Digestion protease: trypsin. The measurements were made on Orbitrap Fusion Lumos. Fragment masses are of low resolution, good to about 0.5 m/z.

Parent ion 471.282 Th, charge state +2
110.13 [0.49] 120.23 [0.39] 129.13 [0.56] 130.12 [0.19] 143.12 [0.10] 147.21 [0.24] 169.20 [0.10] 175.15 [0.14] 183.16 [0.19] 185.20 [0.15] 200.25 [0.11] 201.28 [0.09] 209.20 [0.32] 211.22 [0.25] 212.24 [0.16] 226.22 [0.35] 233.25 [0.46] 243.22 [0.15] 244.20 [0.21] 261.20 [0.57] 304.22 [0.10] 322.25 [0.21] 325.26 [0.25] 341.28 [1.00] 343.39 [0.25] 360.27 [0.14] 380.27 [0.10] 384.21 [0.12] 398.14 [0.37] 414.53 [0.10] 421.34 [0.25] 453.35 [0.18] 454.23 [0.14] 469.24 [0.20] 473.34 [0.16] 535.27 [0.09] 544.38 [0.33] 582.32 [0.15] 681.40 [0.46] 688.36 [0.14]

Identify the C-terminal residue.
That is lysine (K).

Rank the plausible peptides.
1. FIHALVNK 99%

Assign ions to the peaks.
ion	m/z
y(1) +K	147.21
y(3) +VN	360.27
y(4) +L	473.34
y(5) +A	544.38
y(6) +H	681.40
b(3) +FIH	398.14
b(4) +A	469.24
b(5) +L	582.32
y(1)-18	129.13
b(3)-18	380.27
a(2)	233.25
b(2)-18 or y(2)-18	243.22
y(2) or b(2)	261.20
y(6)(2+) or b(6)(2+)	341.28
imm. H	110.13